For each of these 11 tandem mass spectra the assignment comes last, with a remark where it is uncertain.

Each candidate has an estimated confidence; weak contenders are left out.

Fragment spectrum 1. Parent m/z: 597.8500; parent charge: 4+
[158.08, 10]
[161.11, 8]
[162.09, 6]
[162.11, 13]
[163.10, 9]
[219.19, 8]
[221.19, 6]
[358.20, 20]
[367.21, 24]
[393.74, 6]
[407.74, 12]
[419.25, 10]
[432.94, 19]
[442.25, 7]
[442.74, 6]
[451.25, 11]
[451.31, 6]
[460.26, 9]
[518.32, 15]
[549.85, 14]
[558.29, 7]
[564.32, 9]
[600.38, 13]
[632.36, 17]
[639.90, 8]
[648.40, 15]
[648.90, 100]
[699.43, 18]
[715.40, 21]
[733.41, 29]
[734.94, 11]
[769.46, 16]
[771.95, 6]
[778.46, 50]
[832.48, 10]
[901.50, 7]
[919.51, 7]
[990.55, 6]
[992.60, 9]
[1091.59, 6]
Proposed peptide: [iTRAQ8plex]-NVNTVSATPTGTGK[iTRAQ8plex]K[iTRAQ8plex] isolated at M+1
Confidence: confident
Competing matches: -
Assigned peaks: b1 at 419.25, y7^3 at 432.94, y1 at 451.31, b2 at 518.32, y5^2 at 549.85, y6^2 at 600.38, b3 at 632.36, y7-H2O^2 at 639.90, y7^2 at 648.90, y8^2 at 699.43, b4-H2O at 715.40, b4 at 733.41, y9^2 at 734.94, y10-H2O^2 at 769.46, y10^2 at 778.46, b5 at 832.48, b6-H2O at 901.50, b6 at 919.51, b7 at 990.55, b8 at 1091.59

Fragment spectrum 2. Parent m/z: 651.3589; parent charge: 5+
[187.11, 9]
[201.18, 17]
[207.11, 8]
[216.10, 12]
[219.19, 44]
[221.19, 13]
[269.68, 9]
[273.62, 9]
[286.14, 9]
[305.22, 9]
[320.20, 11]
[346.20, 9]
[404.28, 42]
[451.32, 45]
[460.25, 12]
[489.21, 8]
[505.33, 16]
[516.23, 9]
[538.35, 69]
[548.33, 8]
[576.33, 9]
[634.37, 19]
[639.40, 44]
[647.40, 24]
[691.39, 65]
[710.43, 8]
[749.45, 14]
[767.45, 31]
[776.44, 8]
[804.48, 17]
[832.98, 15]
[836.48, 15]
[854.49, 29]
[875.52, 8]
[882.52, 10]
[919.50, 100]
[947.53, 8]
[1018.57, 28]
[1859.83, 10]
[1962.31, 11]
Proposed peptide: [iTRAQ8plex]-VTEGLDVVDK[iTRAQ8plex]VESFGSQSGATSK[iTRAQ8plex]
Confidence: confident
Competing matches: -
Assigned peaks: internal-SQ at 216.10, y2^2 at 269.68, internal-GLD at 286.14, tag ion at 305.22, y3^2 at 320.20, b1 at 404.28, y1 at 451.32, b2 at 505.33, y2 at 538.35, internal-DK[iTRAQ8plex] at 548.33, b3 at 634.37, y3 at 639.40, internal-VDK[iTRAQ8plex] at 647.40, b4 at 691.39, y4 at 710.43, y5-H2O at 749.45, y5 at 767.45, internal-DK[iTRAQ8plex]VE at 776.44, b5 at 804.48, b10^2 at 832.98, y6-H2O at 836.48, y6 at 854.49, b11^2 at 882.52, b6 at 919.50, b7 at 1018.57

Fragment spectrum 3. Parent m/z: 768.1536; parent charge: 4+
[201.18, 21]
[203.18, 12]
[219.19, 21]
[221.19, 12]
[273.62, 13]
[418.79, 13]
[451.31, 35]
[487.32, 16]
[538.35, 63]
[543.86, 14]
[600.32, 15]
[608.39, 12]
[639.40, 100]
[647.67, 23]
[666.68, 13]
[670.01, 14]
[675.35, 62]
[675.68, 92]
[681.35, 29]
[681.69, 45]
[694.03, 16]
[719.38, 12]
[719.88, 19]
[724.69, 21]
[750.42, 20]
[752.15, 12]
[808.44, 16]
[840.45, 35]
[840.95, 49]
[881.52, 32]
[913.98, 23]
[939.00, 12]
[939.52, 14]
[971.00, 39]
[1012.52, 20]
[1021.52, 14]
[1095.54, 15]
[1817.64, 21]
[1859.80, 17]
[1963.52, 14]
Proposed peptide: [iTRAQ8plex]-VK[iTRAQ8plex]HLESM[Oxidation]DDFNTM[Oxidation]LETSK[iTRAQ8plex]
Confidence: confident
Competing matches: -
Assigned peaks: b2^2 at 418.79, y1 at 451.31, b3^2 at 487.32, y2 at 538.35, b4^2 at 543.86, b5^2 at 608.39, y3 at 639.40, b11^3 at 647.67, b12^3 at 681.35, b12^3 M+1 at 681.69, y4-H2O at 750.42, precursor-CH4SO^4 at 752.15, b9^2 at 840.45, b9^2 M+1 at 840.95, y5 at 881.52, b10^2 at 913.98, b11^2 at 971.00, b12-H2O^2 at 1012.52, b12^2 at 1021.52

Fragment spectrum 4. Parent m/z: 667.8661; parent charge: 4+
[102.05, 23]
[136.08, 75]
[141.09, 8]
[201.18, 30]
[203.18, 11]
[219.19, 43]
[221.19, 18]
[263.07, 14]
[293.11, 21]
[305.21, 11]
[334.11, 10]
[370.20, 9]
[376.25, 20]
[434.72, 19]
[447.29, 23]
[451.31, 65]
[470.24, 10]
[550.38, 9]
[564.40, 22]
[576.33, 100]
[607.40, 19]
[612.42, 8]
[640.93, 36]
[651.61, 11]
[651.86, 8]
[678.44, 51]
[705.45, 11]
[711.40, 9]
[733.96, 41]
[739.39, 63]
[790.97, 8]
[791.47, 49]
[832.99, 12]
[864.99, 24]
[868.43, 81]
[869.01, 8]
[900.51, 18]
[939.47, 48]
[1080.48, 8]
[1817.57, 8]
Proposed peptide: [iTRAQ8plex]-AAEYEAM[Oxidation]DGEGK[iTRAQ8plex]INLK[iTRAQ8plex] isolated at M+1
Confidence: confident
Competing matches: -
Assigned peaks: E immonium at 102.05, Y immonium at 136.08, internal-M[Oxidation]D at 263.07, internal-EY at 293.11, tag ion at 305.21, internal-AM[Oxidation]D at 334.11, b1 at 376.25, b2 at 447.29, y1 at 451.31, y2 at 564.40, b3 at 576.33, y5^2 at 612.42, y6^2 at 640.93, precursor-CH4SO^4 at 651.61, precursor-CH4SO^4 M+1 at 651.86, y3 at 678.44, y7^2 at 705.45, a4 at 711.40, y8^2 at 733.96, b4 at 739.39, y9^2 at 791.47, y10-CH4SO^2 at 832.99, y10^2 at 864.99, b5 at 868.43, y11^2 at 900.51, b6 at 939.47

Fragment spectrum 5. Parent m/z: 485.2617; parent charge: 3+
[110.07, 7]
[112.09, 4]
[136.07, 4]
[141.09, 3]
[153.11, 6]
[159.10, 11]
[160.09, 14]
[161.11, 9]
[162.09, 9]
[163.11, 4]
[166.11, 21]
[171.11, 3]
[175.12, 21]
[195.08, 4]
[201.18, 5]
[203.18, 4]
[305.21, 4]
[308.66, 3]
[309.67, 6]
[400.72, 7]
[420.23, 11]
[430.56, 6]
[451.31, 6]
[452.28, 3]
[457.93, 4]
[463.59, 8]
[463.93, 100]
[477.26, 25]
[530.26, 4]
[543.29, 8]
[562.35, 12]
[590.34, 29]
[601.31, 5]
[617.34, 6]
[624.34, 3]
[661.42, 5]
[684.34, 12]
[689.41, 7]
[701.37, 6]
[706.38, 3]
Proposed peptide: [iTRAQ8plex]-DGIVM[Oxidation]ASERR
Confidence: confident
Competing matches: -
Assigned peaks: R-NH3 immonium at 112.09, y2^2 at 166.11, y1 at 175.12, tag ion at 305.21, y5^2 at 309.67, b1 at 420.23, precursor-CH4SO^3 at 463.93, b2 at 477.26, y4-NH3 at 530.26, a3 at 562.35, b3 at 590.34, y5-NH3 at 601.31, a4 at 661.42, b4 at 689.41, y6-CH4SO at 701.37

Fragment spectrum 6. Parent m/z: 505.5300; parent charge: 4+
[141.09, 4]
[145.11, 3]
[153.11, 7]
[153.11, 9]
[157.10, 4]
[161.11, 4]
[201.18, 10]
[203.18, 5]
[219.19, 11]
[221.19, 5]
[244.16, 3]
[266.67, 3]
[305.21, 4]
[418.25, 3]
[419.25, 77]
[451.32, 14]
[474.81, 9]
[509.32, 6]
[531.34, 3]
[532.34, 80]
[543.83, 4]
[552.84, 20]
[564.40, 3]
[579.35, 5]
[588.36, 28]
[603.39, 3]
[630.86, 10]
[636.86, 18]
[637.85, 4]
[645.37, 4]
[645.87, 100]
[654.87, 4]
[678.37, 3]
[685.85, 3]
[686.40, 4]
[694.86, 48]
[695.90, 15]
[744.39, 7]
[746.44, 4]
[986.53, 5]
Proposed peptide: [iTRAQ8plex]-NIVDASS[Phospho]LRDIK[iTRAQ8plex]
Confidence: probable
Competing matches: [iTRAQ8plex]-NIVDAS[Phospho]SLRDIK[iTRAQ8plex] (unlikely)
The site of the modification is ambiguous.
Assigned peaks (best match): tag ion at 305.21, b1 at 419.25, y1 at 451.32, y5^2 at 474.81, y6-H3PO4^2 at 509.32, b2 at 532.34, y7-H3PO4^2 at 552.84, y2 at 564.40, y8-H3PO4^2 at 588.36, y9-H3PO4^2 at 645.87, y9-H2O^2 at 685.85, y9^2 at 694.86, y10^2 at 744.39, b4 at 746.44

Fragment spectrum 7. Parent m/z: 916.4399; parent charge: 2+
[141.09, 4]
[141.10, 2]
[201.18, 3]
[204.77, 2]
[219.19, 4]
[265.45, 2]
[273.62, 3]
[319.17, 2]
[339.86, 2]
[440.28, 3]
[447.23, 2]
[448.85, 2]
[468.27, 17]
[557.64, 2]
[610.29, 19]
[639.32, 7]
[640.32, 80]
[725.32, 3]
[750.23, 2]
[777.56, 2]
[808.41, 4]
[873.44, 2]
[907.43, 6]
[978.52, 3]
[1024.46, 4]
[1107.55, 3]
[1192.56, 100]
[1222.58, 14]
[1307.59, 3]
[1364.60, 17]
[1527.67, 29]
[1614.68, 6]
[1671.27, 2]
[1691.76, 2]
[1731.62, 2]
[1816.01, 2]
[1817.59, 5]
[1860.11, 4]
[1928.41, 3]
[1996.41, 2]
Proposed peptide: [iTRAQ8plex]-YGDPAGLEDYQGSR
Confidence: confident
Competing matches: -
Assigned peaks: y3 at 319.17, a1 at 440.28, y4 at 447.23, b1 at 468.27, y5 at 610.29, b3 at 640.32, y6 at 725.32, b5 at 808.41, precursor-H2O^2 at 907.43, b7 at 978.52, y9 at 1024.46, b8 at 1107.55, y11 at 1192.56, b9 at 1222.58, y12 at 1307.59, y13 at 1364.60

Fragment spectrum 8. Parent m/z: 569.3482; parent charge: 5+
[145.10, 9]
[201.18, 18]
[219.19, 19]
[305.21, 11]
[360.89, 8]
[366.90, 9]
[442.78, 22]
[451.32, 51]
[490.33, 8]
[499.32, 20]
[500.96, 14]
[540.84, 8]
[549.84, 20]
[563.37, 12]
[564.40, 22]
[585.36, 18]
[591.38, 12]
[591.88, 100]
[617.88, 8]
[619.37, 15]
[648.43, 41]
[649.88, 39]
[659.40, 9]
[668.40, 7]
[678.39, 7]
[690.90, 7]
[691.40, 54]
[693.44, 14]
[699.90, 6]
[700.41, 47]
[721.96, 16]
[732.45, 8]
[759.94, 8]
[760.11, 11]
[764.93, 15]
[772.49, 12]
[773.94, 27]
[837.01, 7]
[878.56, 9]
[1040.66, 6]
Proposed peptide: [iTRAQ8plex]-M[Oxidation]K[iTRAQ8plex]LTAETFLGK[iTRAQ8plex]EIK[iTRAQ8plex] isolated at M+1
Confidence: confident
Competing matches: -
Assigned peaks: tag ion at 305.21, b2^2 at 442.78, y1 at 451.32, internal-GK[iTRAQ8plex] at 490.33, b3^2 at 499.32, b4-H2O^2 at 540.84, b4^2 at 549.84, y4^2 at 563.37, y2 at 564.40, b5^2 at 585.36, y5^2 at 591.88, internal-GK[iTRAQ8plex]E at 619.37, y6^2 at 648.43, b6^2 at 649.88, b7-H2O^2 at 691.40, y3 at 693.44, b7^2 at 700.41, y7^2 at 721.96, internal-LGK[iTRAQ8plex]E at 732.45, b12^3 at 760.11, b8-H2O^2 at 764.93, y8^2 at 772.49, b8^2 at 773.94, y9^2 at 837.01

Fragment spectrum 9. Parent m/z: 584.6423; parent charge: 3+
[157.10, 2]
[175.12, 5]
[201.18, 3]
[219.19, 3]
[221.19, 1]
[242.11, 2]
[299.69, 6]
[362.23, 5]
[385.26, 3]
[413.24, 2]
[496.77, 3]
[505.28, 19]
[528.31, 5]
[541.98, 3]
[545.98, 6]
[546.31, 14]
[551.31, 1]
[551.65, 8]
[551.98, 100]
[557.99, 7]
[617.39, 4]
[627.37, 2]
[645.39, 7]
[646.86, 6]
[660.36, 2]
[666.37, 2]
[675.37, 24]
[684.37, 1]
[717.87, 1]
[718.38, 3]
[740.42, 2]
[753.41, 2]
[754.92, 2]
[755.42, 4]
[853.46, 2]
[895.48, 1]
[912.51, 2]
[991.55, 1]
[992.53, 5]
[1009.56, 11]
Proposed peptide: [iTRAQ8plex]-GPSVPSTGS[Phospho]GRPLR
Confidence: possible
Competing matches: [iTRAQ8plex]-GPSVPST[Phospho]GSGRPLR (unlikely); [iTRAQ8plex]-GPSVPS[Phospho]TGSGRPLR (unlikely)
The site of the modification is ambiguous.
Assigned peaks (best match): y1 at 175.12, y5^2 at 299.69, b1 at 362.23, y3 at 385.26, y8-H3PO4^2 at 413.24, y10-H3PO4^2 at 505.28, b3-H2O at 528.31, b3 at 546.31, precursor-H3PO4^3 at 551.98, a4 at 617.39, b4-H2O at 627.37, b4 at 645.39, y13-H3PO4^2 at 646.86, b13-H3PO4^2 at 740.42, b7-H2O at 912.51, y10-H3PO4 at 1009.56

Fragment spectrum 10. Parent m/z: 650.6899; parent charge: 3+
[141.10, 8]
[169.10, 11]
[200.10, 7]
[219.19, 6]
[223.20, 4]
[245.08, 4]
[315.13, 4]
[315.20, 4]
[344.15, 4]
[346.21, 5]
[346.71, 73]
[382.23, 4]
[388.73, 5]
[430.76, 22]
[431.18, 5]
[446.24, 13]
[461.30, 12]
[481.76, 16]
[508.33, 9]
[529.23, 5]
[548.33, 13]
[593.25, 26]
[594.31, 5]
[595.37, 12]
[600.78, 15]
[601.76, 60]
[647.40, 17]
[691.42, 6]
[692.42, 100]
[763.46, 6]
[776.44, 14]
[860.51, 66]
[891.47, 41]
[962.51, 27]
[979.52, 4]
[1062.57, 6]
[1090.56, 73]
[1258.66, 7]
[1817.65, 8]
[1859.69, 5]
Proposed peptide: [iTRAQ8plex]-GVSVEDAQPAPSGK[iTRAQ8plex]
Confidence: confident
Competing matches: -
Assigned peaks: internal-PA-CO at 141.10, internal-PA at 169.10, internal-AQ at 200.10, internal-ED at 245.08, internal-DAQ at 315.13, internal-VED at 344.15, y4^2 at 346.71, y5^2 at 382.23, y6^2 at 430.76, internal-SVED at 431.18, b2 at 461.30, y2 at 508.33, b3 at 548.33, y3 at 595.37, b4 at 647.40, y4 at 692.42, y5 at 763.46, b5 at 776.44, y6 at 860.51, b6 at 891.47, b7 at 962.51, a8 at 1062.57, b8 at 1090.56, b10 at 1258.66

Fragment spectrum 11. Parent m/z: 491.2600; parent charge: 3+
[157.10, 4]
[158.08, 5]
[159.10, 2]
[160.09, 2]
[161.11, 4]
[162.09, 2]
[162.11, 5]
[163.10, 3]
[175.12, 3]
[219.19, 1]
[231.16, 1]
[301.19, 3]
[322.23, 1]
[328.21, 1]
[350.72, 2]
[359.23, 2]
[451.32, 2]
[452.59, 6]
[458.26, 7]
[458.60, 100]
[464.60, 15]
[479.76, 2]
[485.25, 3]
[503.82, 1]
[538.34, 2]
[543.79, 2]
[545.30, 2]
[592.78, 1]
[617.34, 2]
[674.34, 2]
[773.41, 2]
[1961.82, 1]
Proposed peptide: [iTRAQ8plex]-RAS[Phospho]VEEQLR
Confidence: confident
Competing matches: -
Assigned peaks: y1 at 175.12, b1^2 at 231.16, b3-H3PO4^2 at 301.19, b4-H3PO4^2 at 350.72, precursor-H3PO4^3 at 458.60, b6-H3PO4^2 at 479.76, precursor-H2O^3 at 485.25, b7-H3PO4^2 at 543.79, y4 at 545.30, b7^2 at 592.78, y5 at 674.34, y6 at 773.41

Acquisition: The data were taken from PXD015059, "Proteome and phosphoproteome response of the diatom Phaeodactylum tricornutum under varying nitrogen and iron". Species sampled: Phaeodactylum tricornutum. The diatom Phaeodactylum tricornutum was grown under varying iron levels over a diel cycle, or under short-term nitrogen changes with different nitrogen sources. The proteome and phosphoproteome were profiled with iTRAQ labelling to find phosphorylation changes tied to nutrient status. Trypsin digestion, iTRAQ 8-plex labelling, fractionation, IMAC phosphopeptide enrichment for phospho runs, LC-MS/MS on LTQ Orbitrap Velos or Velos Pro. Instrument: LTQ Orbitrap Velos.